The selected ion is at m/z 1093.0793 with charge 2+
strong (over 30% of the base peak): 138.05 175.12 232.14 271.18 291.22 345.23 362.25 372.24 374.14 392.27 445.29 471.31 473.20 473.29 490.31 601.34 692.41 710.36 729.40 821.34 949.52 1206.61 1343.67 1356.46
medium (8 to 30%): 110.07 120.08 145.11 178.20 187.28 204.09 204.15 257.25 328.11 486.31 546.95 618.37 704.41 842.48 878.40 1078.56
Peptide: (itraq4)-SLQQQLHQEQEQLYLR (secure, 99%)
Chemical formula: C92[13C]3H153N28[15N]O30
Monoisotopic mass: 2184.1409 Da
Error: +1.4 ppm
Explained intensity: 50%
Bonds covered: 11 of 15
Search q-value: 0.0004
Species: Mus musculus
Measured neutral mass: 2184.144 Da
Order not shown by the fragments: Q10-E11, Q12-L15
Assigned peaks:
110.07,imm(H)
145.11,cleaved tag
175.12,y_1
204.15,a_1
232.14,b_1
271.18,y_2-NH3
345.23,b_2
445.29,a_3
473.29,b_3
601.34,b_4
692.41,y_5
729.40,b_5
842.48,b_6
949.52,y_7
1078.56,y_8
1206.61,y_9
1343.67,y_10

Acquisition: Sample origin: Mus musculus. Recorded for this sample: material: sperm; itraq mix: Cmtm4 knockout and wild type. The digesting enzyme was trypsin. The instrument was Q Exactive.